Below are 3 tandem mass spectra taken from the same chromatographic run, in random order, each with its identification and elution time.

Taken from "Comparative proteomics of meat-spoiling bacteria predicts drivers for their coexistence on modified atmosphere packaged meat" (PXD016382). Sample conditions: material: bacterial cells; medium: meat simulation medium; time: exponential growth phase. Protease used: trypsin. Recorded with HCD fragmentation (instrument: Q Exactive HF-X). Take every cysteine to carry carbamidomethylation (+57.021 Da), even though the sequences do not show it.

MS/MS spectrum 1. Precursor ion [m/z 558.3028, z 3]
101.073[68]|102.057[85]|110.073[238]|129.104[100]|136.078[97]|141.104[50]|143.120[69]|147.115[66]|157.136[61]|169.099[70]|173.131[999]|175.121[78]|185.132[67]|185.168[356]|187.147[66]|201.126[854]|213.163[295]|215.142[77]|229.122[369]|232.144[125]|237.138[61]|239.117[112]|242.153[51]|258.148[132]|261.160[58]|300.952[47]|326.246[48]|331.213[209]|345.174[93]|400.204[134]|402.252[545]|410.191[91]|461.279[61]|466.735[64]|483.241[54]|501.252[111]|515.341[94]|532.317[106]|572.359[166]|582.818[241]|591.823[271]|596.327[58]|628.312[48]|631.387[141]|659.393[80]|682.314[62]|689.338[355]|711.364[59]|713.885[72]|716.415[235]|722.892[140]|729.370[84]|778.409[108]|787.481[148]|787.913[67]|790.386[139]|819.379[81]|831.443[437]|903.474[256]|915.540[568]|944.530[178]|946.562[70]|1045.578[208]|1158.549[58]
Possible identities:
#1 VEYVHTIN[Deamidated]GSGLAVGR 99%
Peak identities: 102.06 -> imm(E), 110.07 -> imm(H), 136.08 -> imm(Y), 157.14 -> internal LA-CO, 175.12 -> y1, 185.13 -> internal LA, 187.15 -> internal TI-CO, 201.13 -> a2, 215.14 -> internal TI, 229.12 -> b2, 232.14 -> y2, 237.14 -> internal VH, 239.12 -> internal HT, 242.15 -> internal GLA, 258.15 -> internal SGL, 331.21 -> y3, 400.20 -> internal YVH, 402.25 -> y4, 501.25 -> internal YVHT, 515.34 -> y5, 572.36 -> y6, 582.82 -> y12-H2O²⁺, 591.82 -> y12²⁺, 628.31 -> b5, 659.39 -> y7, 713.89 -> y14-H2O²⁺, 716.42 -> y8, 722.89 -> y14²⁺, 729.37 -> b6, 778.41 -> y15-H2O²⁺, 831.44 -> y9, 944.53 -> y10, 1045.58 -> y11, 1158.55 -> b11
Recorded at 43.0 min

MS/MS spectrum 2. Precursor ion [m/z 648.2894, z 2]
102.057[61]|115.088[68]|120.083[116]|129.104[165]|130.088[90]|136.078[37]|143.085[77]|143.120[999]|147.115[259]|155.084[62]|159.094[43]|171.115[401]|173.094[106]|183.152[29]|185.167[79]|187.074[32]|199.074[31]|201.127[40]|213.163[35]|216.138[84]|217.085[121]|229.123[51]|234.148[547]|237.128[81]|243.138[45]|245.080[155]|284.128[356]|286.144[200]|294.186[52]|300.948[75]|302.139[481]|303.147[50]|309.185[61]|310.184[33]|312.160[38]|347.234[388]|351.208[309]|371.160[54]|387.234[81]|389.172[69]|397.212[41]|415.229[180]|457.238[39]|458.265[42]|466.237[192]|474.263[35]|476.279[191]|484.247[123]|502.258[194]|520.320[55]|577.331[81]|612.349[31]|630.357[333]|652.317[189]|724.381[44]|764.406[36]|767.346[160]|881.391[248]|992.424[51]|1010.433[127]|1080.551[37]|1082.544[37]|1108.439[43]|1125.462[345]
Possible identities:
#1 GLDENDWDGFK 99%
Peak identities: 102.06 -> imm(E), 120.08 -> imm(F), 129.10 -> y1-H2O, 130.09 -> y1-NH3, 143.12 -> a2, 147.12 -> y1, 159.09 -> imm(W), 171.12 -> b2, 201.13 -> internal LD-CO, 217.09 -> internal DE-CO, 229.12 -> internal LD, 245.08 -> internal DE, 286.14 -> b3, 294.19 -> y2, 351.21 -> y3, 466.24 -> y4, 652.32 -> y5, 767.35 -> y6, 881.39 -> y7, 992.42 -> y8-H2O, 1010.43 -> y8, 1108.44 -> y9-NH3, 1125.46 -> y9
Recorded at 47.6 min

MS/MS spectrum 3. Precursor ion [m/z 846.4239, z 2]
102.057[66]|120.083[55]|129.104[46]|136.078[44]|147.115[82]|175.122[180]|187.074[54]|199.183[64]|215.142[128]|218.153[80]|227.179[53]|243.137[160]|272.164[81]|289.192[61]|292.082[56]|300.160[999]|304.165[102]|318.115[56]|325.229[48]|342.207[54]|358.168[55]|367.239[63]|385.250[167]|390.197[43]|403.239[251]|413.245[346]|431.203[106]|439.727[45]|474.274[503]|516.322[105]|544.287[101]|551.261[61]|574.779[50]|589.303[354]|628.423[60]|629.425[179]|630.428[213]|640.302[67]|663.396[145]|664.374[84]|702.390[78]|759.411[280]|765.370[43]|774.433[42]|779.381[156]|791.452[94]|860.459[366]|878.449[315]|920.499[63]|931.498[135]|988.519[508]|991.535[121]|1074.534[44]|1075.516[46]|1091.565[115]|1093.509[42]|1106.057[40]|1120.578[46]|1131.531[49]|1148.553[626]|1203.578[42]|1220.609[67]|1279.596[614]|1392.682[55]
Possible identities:
#1 ADLIMCGATGLN[Deamidated]AVER 99%
Peak identities: 102.06 -> imm(E), 175.12 -> y1, 187.07 -> b2, 199.18 -> internal LI-CO, 227.18 -> internal LI, 272.16 -> a3, 292.08 -> internal MC, 300.16 -> b3, 304.17 -> y2, 342.21 -> internal DLI, 385.25 -> a4, 403.24 -> y3, 413.25 -> b4, 474.27 -> y4, 544.29 -> b5, 574.78 -> y11²⁺, 589.30 -> y5, 640.30 -> y12²⁺, 702.39 -> y6, 759.41 -> y7, 860.46 -> y8, 931.50 -> y9, 988.52 -> y10, 1131.53 -> y11-NH3, 1148.55 -> y11, 1279.60 -> y12, 1392.68 -> y13
Recorded at 49.9 min